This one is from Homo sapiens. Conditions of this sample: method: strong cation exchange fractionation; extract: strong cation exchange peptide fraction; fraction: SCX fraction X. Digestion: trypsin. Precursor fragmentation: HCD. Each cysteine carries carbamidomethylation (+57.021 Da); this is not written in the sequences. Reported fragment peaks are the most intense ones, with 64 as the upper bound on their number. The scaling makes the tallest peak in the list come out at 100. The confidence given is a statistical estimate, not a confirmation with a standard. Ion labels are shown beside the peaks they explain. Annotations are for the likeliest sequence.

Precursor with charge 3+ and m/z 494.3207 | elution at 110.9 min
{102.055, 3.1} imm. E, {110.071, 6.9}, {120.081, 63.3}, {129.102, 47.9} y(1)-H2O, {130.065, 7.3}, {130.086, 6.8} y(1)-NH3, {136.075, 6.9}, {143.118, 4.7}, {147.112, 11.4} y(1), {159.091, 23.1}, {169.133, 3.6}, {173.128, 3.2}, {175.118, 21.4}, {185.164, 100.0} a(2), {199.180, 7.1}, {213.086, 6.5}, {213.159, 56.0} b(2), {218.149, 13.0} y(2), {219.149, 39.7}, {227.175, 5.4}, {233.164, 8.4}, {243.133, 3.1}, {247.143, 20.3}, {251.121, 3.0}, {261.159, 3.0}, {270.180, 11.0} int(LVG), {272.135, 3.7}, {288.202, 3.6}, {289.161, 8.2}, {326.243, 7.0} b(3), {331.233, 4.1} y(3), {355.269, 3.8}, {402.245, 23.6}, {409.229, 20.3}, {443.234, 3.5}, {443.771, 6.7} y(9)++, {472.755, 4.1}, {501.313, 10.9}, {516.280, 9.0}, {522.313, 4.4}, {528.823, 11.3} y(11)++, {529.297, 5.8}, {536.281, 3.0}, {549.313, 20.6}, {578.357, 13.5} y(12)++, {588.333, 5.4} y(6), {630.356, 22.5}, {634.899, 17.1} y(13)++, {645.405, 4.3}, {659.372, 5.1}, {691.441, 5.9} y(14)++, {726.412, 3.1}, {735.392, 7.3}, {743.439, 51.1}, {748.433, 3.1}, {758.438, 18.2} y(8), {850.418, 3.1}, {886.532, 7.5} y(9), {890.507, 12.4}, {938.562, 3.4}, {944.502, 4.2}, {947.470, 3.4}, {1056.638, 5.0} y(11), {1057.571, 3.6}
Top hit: VLLVGLKGLGAEIAK
Conf.: 99%
Elemental formula: C69H125N17O18
Monoisotopic mass: 1479.9389 Da
Precursor mass error: +1.0 ppm
Bond coverage: 10 of 14
Organism: Homo sapiens
Stretches of unproven order: G5-L6, G8-L9, G10-E12